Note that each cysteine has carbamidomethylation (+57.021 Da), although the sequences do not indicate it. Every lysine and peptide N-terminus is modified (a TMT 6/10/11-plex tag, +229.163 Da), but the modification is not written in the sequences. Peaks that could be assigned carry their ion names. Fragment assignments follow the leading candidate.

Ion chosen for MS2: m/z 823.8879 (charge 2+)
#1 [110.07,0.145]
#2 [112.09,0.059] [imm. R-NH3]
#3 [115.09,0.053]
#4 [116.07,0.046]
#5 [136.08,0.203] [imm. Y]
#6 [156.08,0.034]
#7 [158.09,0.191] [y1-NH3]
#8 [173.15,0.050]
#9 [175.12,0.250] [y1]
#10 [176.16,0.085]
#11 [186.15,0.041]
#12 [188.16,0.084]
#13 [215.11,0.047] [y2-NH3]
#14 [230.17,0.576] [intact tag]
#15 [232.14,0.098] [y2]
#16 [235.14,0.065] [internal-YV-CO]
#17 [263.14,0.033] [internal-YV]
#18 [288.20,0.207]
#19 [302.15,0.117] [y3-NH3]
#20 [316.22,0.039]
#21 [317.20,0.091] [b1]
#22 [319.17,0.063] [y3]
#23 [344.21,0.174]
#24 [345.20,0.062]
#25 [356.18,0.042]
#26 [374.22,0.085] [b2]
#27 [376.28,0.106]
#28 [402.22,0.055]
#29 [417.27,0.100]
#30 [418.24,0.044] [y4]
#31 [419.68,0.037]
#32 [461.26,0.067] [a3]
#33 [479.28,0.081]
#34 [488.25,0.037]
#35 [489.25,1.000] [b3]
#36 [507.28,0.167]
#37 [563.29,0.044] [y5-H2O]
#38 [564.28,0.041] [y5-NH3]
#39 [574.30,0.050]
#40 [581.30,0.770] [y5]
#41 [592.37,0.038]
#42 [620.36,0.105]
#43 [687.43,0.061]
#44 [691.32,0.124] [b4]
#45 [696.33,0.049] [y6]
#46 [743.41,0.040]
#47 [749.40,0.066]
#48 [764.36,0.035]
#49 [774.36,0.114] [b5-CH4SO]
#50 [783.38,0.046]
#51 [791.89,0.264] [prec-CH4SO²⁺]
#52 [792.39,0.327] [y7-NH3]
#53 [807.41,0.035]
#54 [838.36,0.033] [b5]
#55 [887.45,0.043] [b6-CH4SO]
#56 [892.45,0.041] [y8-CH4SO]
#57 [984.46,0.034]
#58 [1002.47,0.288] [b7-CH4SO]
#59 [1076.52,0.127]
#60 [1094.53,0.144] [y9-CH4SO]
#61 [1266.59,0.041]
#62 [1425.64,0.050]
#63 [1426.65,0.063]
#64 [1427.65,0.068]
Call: SGDW[Oxidation]M[Oxidation]IDYVSGR
ID confidence: 90%
Modified residues: oxidation on W4 and oxidation on M5
Calculated monoisotopic mass: 1645.7609 Da
Intensity explained: 68%
Cleavages seen: 11 of 11
Precursor neutral mass: 1645.761 Da
Stretches of unproven order: none

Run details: Sample: Mus musculus. The sample: strain: C57BL/6 background; material: tibialis anterior muscle; health: mixed: healthy and Duchenne muscular dystrophy models; time: 16 weeks of age; multiplexed genotypes: wild type, mdx, mdx52 (3 mice each); fraction: IEF fraction 23. The digesting enzyme was trypsin. Instrument: Q Exactive, HCD.